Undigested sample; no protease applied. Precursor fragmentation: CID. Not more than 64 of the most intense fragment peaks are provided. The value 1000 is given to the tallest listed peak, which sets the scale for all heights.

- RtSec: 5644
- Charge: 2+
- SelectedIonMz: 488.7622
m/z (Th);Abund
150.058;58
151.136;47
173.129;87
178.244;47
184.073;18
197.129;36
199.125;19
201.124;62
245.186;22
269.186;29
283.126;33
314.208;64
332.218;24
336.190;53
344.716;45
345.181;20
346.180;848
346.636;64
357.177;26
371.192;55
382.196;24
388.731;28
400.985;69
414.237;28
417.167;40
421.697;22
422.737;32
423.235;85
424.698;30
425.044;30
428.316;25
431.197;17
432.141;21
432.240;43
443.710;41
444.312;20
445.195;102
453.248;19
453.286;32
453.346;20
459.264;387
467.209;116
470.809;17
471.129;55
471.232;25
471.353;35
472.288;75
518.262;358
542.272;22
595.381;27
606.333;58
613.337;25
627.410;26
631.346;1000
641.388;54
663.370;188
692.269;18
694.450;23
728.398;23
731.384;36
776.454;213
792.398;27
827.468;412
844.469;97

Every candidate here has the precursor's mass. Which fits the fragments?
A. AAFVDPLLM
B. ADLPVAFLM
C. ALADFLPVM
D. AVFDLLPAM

C
Matching the b and y ions to the spectrum gives 2 for A, 2 for B, 10 for C and 2 for D.

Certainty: confident
Interpreted peaks:
y1	150.058
int PV	197.129
y3	346.180
b4	371.192
y4	459.264
b5	518.262
y5	606.333
b6-H2O	613.337
b6	631.346
b7	728.398
y7	792.398
b8	827.468